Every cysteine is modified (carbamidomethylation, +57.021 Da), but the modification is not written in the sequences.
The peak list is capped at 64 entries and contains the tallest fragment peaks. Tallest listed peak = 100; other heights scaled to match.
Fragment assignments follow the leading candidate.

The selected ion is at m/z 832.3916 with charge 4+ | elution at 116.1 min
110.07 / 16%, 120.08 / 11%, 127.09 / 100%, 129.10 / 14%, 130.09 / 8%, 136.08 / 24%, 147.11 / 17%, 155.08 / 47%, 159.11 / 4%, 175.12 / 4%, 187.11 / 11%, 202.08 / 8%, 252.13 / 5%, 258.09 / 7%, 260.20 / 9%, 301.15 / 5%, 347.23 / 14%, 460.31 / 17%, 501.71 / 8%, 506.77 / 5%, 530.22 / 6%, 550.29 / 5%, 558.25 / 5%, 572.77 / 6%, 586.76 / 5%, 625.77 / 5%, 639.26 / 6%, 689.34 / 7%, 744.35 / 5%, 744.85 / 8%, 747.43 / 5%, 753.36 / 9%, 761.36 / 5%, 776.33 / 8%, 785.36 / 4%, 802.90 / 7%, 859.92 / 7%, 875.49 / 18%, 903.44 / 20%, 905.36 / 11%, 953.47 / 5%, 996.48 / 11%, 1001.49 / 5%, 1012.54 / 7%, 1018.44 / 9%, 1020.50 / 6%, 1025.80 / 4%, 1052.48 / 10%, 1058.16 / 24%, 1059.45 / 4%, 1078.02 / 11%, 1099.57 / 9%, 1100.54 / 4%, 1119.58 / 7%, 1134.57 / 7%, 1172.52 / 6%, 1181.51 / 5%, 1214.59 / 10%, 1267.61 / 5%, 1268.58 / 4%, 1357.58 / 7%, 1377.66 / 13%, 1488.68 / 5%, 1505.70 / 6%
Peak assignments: 127.09 = a2, 155.08 = b2, 136.08 = imm(Y), 1058.16 = y28^3, 903.44 = y17^2, 875.49 = y9, 460.31 = y4, 147.11 = y1, 110.07 = imm(H), 129.10 = y1-H2O, 347.23 = y3, 1377.66 = y13, 1078.02 = y20^2, 187.11 = internal-SV, 120.08 = imm(F), 996.48 = y19^2, 1214.59 = y12, 753.36 = y14^2, 260.20 = y2, 1099.57 = y11, 744.85 = y14-NH3^2, 202.08 = internal-SN, 130.09 = y1-NH3, 1134.57 = y21^2, 802.90 = y15^2, 1012.54 = y10, 859.92 = y16^2, 258.09 = internal-PC, 689.34 = y13^2, 1172.52 = b10, 530.22 = b9^2, 639.26 = internal-PCYFA, 506.77 = y10^2, 747.43 = y7, 586.76 = b10^2, 550.29 = y11^2, 1267.61 = y23^2, 1488.68 = y14-NH3, 301.15 = internal-VSN, 252.13 = b3, 744.35 = y14-H2O^2, 159.11 = internal-SV-CO, 1025.80 = y27^3
Putative peptide: GPPCYFAHELYSVSNVQYDSHGATADISLK
Confidence: 99%
Mods: only the fixed ones
Intensity explained: 81%
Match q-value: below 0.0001
Protein: Sucrase-isomaltase, intestinal (Mgam, A0A571BF69)
Protein's organism: Mus musculus
Observed mass: 3325.537 Da

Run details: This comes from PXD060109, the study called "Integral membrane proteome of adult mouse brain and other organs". Source species: Mus musculus. Sample details: genotype: wild type; material: kidney; extract: integral membrane fraction (carbonate-extracted); time: adult. The proteins had been digested by trypsin.